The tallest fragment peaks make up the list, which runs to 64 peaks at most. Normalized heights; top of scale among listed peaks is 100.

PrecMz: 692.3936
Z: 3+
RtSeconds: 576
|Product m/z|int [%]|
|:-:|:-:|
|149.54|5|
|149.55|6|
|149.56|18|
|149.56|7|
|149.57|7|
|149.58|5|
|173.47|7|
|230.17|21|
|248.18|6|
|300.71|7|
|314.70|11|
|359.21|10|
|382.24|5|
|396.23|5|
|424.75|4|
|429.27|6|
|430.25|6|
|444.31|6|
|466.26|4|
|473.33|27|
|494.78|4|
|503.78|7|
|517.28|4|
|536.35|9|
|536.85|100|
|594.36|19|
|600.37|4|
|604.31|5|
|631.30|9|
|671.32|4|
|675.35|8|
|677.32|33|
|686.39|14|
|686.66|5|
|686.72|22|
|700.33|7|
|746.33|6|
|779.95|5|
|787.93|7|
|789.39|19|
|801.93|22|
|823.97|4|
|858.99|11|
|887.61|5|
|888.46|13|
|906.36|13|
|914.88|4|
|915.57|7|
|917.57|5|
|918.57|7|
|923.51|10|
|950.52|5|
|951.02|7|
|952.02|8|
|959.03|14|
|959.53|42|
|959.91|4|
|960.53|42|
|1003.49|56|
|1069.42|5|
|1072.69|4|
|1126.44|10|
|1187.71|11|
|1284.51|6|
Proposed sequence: (tmt)-EASSANVN(deam)GQGK(tmt)PK(tmt)
Confidence: 99%
Runners-up: n/a
PTMs: a TMT 6/10/11-plex tag on the N-terminus, deamidation on N8, a TMT 6/10/11-plex tag on K12 and a TMT 6/10/11-plex tag on K14; Elemental formula: C80[13C]12H154N21[15N]3O29; Calculated monoisotopic mass: 2074.1627 Da; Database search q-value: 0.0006; Organism: Chaetomium thermophilum; Measured neutral mass: 2074.159 Da
Assignments: 230.17: cleaved tag, 359.21: b1, 430.25: b2, 444.31: y4++, 473.33: y2, 517.28: b3, 536.85: y6++, 594.36: y7++, 600.37: int(GQGK(tmt)), 604.31: b4, 675.35: b5, 686.39: precursor-H2O+++, 686.72: precursor-NH3+++, 779.95: y11++, 789.39: b6, 801.93: b12++, 858.99: y13++, 887.61: y4, 888.46: b7, 1003.49: b8, 1072.69: y6, 1187.71: y7

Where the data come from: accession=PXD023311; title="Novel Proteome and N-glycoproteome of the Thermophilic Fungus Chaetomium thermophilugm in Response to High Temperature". Derived from Thermochaetoides thermophila. The peptides result from digestion with trypsin. Instrument = Q Exactive Plus; fragmentation = HCD.